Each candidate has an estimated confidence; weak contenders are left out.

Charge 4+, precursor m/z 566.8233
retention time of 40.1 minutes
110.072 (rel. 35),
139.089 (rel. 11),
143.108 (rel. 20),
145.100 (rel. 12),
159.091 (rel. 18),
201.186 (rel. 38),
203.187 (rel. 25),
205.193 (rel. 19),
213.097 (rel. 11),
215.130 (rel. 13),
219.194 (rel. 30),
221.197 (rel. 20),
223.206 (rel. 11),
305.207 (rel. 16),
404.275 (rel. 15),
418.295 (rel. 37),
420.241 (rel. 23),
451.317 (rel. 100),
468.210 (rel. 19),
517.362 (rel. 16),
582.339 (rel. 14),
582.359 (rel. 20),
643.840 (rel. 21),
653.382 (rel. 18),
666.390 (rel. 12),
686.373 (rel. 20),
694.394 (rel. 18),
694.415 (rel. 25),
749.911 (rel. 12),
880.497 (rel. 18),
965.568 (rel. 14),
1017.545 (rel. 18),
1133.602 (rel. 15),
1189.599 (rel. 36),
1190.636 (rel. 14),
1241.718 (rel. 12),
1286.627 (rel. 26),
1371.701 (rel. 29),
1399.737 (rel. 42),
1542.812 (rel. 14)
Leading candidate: (+304.21)-LFEWHDGPLVLAMK(+304.21)
Probability: 0.99
PTMs: an iTRAQ 8-plex tag on the N-terminus and an iTRAQ 8-plex tag on K14 | Chemical formula: C93[13C]14H166N24[15N]2O25S | Calculated mass: 2263.2649 Da | Mass error: -0.3 ppm | Intensity explained: 44% | Bond coverage: 10 of 13 | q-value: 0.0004 | Species: Felis catus | Measured neutral mass: 2263.264 Da | Residues the ladder does not order: F2-E3, D6-G7, L11-A12
Identified fragments:
451.317 y1
1399.737 b9
418.295 b1
1189.599 b7
110.072 H immonium
1286.627 b8
694.415 b3
582.359 y2
1017.545 b5
159.091 W immonium
880.497 b4
749.911 b10++

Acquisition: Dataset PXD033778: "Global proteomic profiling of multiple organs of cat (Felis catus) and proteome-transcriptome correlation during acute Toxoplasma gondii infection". The sample analysed here came from Felis catus. Conditions of this sample: time: 7 days post-infection. Digestion of the proteins employed trypsin. Acquisition was done on TripleTOF 5600.